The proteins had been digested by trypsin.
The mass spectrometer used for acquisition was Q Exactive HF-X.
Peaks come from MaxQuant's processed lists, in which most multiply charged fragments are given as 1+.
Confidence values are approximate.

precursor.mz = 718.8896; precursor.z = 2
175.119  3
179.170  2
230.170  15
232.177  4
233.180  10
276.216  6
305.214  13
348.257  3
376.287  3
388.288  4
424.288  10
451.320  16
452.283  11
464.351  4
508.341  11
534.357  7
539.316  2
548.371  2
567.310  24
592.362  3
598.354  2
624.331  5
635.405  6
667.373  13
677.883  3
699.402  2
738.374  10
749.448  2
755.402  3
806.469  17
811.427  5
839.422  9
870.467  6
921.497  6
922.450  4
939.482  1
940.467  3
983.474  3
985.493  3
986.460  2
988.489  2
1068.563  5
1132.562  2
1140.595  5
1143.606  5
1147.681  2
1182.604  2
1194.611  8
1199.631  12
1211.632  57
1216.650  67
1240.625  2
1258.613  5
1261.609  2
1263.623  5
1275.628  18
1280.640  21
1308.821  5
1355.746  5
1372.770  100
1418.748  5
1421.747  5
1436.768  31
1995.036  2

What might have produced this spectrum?
#1 [TMTpro]-FDGNTM[Oxidation]K[TMTpro] [99%]

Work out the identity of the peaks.
1436.768 → parent
567.310 → b2
806.469 → y5-CH4SO
451.320 → y1
305.214 → cleaved tag
452.283 → b1
424.288 → a1
738.374 → b4
839.422 → b5
534.357 → y2-CH4SO
635.405 → y3-CH4SO
921.497 → y6-CH4SO
870.467 → y5
811.427 → a5
624.331 → b3
922.450 → b6-CH4SO
985.493 → y6
539.316 → a2
699.402 → y3
986.460 → b6
749.448 → y4-CH4SO
598.354 → y2

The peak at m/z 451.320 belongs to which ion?
The identity of the m/z 451.320 peak is y1: the last residue (K), charge 1+.

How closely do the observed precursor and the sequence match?
The calculated value is m/z 718.8886, and the resulting error is +1.4 ppm.

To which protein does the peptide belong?
NudC domain-containing protein 1 (NUDCD1, A0A9F2NAP3), residues 427 to 433.

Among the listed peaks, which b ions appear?
b1, b2, b3, b4, b5 and b6.